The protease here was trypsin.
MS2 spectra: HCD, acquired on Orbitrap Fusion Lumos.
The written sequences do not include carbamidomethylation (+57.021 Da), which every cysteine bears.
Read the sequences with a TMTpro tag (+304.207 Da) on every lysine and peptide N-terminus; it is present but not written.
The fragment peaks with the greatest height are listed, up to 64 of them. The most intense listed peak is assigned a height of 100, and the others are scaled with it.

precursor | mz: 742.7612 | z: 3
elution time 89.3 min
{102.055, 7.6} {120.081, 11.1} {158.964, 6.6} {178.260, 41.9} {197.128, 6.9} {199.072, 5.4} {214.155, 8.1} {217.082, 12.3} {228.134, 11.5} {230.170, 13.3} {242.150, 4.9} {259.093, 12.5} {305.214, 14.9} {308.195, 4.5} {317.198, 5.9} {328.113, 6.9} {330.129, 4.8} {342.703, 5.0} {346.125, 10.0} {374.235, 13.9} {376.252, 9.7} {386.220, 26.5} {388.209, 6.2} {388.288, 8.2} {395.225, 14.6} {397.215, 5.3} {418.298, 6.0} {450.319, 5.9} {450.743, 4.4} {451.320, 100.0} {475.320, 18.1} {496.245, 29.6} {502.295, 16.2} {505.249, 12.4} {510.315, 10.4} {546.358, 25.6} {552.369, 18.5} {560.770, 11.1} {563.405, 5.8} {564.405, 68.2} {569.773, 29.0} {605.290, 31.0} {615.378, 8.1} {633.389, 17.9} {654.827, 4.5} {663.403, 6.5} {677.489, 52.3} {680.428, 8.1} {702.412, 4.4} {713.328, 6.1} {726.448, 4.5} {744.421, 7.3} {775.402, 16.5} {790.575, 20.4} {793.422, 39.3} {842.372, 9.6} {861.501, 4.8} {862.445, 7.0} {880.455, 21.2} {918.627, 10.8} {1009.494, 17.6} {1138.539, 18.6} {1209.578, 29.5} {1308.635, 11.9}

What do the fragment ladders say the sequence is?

The precursor ion at m/z 742.7612 carries charge 3+, so its neutral mass is 2225.262 Da.

y ions: C-terminus first, starting mass water plus a proton (19.018):
y1 451.320: +432.302 = K(+304.21)
y2 564.405: +113.085 = L/I
y3 677.489: +113.084 = L/I
y4 790.575: +113.086 = L/I
y5 918.627: +128.052 = Q
Step from the final y ion to the whole peptide (MH+): 1307.64 = a gap, left open

From the N-terminus, the b series, with one proton (1.007) as its origin:
b1 376.252: +375.245 = A with the terminal +304.21
b2 475.320: +99.068 = V
b3 546.358: +71.038 = A
b4 633.389: +87.031 = S
b5 793.422: +160.033 = C(+57.02)
b6 880.455: +87.033 = S
b7 1009.494: +129.039 = E
b8 1138.539: +129.045 = E
b9 1209.578: +71.039 = A
b10 1308.635: +99.057 = V

We match the spectrum to AVASCSEEAVQILLK, calculated mass 2225.259 Da. The masses do not tell L from I, so that choice is not read from the ladders.

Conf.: firm, 99%
Peak assignments:
- y1, 451.32
- y2, 564.41
- y3, 677.49
- b5, 793.42
- b9, 1209.58
- b3, 546.36
- b6, 880.46
- y4, 790.58
- b8, 1138.54
- b2, 475.32
- b4, 633.39
- b7, 1009.49
- intact tag, 305.21
- int EE, 259.09
- int SE, 217.08
- b10, 1308.64
- int VQ, 228.13
- y5, 918.63
- int SEE, 346.13
- b1, 376.25
- b4-H2O, 615.38
- int QI-CO, 214.16
- imm(E), 102.06
- b6-H2O, 862.45
- int SEE-H2O, 328.11
- int SE-H2O, 199.07
- int QI, 242.15
- int EEA, 330.13